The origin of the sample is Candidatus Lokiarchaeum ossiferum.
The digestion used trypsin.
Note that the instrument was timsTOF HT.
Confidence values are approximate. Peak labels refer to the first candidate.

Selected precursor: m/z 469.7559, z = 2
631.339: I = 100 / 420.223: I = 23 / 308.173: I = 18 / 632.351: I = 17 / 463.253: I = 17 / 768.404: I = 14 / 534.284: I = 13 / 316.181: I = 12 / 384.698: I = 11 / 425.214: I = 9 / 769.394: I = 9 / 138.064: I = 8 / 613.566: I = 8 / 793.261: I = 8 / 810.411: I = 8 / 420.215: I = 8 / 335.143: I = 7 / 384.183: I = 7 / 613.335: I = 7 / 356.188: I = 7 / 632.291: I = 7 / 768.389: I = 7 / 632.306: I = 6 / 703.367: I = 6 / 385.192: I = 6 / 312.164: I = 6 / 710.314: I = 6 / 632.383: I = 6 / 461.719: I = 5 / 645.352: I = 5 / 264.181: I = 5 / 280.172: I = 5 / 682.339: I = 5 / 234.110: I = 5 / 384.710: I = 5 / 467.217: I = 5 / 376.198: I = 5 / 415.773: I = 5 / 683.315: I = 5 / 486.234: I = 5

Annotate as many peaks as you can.
mz,ion
463.253,y_4
534.284,y_5
631.339,y_6
768.404,y_7
384.698,y_7++
420.223,y_8++
308.173,b_3
613.335,y_6-H2O
280.172,a_3

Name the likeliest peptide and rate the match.
- VAHPATNTK (secure, 99%)

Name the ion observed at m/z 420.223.
That's y_8++ at m/z 420.223, in other words the last 8 residues (AHPATNTK), charge 2+.

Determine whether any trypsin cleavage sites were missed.
Count: 0.